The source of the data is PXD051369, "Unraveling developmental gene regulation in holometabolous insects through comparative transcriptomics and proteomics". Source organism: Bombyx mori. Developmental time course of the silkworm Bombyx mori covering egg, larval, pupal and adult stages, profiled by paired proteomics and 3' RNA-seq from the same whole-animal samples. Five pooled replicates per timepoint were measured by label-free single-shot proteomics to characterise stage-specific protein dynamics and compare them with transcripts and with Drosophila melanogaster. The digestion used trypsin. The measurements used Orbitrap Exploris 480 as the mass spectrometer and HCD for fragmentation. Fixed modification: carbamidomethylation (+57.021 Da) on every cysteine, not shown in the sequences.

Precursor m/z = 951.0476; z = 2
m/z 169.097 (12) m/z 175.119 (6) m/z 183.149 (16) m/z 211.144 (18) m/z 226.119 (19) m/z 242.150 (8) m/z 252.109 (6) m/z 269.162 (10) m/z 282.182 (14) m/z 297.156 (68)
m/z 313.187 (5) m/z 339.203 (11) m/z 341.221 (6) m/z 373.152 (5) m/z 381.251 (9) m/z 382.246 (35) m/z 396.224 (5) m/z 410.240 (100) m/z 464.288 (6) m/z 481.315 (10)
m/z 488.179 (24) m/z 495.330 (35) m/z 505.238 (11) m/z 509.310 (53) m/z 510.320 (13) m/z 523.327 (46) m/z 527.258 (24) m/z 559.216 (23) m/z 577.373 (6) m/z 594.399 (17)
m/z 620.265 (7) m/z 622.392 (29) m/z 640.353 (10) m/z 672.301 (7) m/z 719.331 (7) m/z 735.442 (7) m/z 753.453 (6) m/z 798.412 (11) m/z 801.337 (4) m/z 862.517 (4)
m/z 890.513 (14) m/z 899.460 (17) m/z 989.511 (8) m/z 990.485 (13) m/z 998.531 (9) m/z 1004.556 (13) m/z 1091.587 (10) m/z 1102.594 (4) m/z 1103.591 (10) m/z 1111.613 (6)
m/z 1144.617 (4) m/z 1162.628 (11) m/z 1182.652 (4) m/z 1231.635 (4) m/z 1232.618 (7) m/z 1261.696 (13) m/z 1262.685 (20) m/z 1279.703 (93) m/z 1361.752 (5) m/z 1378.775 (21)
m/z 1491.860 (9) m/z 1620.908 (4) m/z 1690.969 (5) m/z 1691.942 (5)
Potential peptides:
1. LPAGAIVPALVTGTLHNSAV - 99%
Mods: none
Chemical formula: C86H145N23O25
Calculated monoisotopic mass: 1900.0782 Da
Share of listed intensity explained: 72%
Bonds covered: 12 of 19
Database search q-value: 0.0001
Taxon: Bombyx mori
Neutral mass: 1900.081 Da
Residues the ladder does not order: L1-P2, G13-L15, H16-V20
Annotated peaks: 410.24 b(5) | 1279.70 y(13) | 297.16 internal PAGA | 509.31 internal PAGAIV | 523.33 b(6) | 382.25 a(5) | 495.33 a(6) | 622.39 b(7) | 527.26 y(5) | 1378.78 y(14) | 1262.69 y(13)-NH3 | 226.12 internal PAG | 211.14 b(2) | 899.46 y(9) | 594.40 a(7) | 183.15 a(2) | 282.18 b(3) | 1261.70 y(13)-H2O | 169.10 internal PA | 339.20 b(4) | 798.41 y(8) | 381.25 internal AIVP | 1491.86 y(15) | 998.53 y(10) | 242.15 internal GAI | 1111.61 y(11) | 252.11 internal HN | 341.22 internal GAIV | 313.19 internal AGAI | 1361.75 y(14)-NH3 | 1182.65 y(12)